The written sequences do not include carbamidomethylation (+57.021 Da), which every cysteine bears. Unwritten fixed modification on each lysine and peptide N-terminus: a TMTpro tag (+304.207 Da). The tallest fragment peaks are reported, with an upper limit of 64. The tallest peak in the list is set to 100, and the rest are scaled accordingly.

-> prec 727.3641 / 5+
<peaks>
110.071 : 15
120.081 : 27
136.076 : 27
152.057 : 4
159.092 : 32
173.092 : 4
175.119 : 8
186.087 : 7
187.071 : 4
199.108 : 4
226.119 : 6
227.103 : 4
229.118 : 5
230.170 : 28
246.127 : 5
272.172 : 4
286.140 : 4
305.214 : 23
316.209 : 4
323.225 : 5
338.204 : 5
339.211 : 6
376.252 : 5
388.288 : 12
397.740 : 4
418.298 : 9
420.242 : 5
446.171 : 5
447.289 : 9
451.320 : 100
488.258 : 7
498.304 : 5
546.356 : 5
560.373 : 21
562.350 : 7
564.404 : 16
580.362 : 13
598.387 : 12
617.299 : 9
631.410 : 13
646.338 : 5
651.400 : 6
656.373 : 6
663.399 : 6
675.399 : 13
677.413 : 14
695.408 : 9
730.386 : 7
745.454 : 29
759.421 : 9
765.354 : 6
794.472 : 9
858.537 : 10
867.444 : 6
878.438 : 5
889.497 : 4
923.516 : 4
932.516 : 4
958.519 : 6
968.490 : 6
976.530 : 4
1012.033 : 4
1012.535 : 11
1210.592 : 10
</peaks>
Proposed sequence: AALANLCIGDVITAIDGENTSNM(ox)THLEAQNR (probable, 90%)
Mods: oxidation on M23
Precursor error: -1.5 ppm
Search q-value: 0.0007
Source protein: PDZ and LIM domain protein 1 (PDLIM1, O00151)
Measured neutral mass: 3631.784 Da
Ion assignments:
| m/z | ion |
|---|---|
| 745.454 | b5 |
| 305.214 | tag ion |
| 560.373 | b3 |
| 110.071 | Imm-H |
| 631.410 | b4 |
| 858.537 | b6 |
| 617.299 | y5 |
| 447.289 | b2 |
| 175.119 | y1 |
| 730.386 | y6 |
| 488.258 | y4 |
| 867.444 | y7 |
| 968.490 | y8 |
| 376.252 | b1 |
| 446.171 | CIGD internal |
| 286.140 | IGD internal |
Probable second peptide in the scan: DPELWGSVLLESNPYR (3+), giving b3 646.338, b4 759.421, y6 765.354, y7 878.438

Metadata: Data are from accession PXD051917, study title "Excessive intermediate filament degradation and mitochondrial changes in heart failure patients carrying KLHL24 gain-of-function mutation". The sample was sourced from Homo sapiens. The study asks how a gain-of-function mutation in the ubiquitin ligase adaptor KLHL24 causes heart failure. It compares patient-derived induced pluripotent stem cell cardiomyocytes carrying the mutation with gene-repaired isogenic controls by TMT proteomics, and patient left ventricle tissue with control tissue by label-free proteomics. The proteins had been digested by trypsin. The instrument in this experiment was Orbitrap Exploris 480; ions were fragmented by HCD.